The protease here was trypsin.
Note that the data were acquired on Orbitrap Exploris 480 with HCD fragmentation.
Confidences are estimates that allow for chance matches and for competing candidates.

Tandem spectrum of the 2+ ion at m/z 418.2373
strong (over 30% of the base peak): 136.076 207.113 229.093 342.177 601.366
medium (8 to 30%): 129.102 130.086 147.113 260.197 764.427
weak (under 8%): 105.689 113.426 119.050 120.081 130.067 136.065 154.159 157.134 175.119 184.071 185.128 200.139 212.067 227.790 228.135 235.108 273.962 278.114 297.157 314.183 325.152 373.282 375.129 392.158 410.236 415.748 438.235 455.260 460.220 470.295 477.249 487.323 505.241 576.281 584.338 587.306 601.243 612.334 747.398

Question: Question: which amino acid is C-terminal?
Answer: Lysine [K].

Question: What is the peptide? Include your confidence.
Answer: AYNNLIK [99%]

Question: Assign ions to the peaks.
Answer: y1-H2O = 129.10; y1-NH3 = 130.09; immonium Y = 136.08; y1 = 147.11; NL-CO internal = 200.14; a2 = 207.11; NL internal = 228.14; NN internal = 229.09; b2 = 235.11; y2 = 260.20; YN internal = 278.11; NNL internal = 342.18; y3 = 373.28; YNN internal = 392.16; NNLI internal = 455.26; y4-NH3 = 470.30; y4 = 487.32; YNNL internal = 505.24; b5 = 576.28; y5-NH3 = 584.34; y5 = 601.37; y6-NH3 = 747.40; y6 = 764.43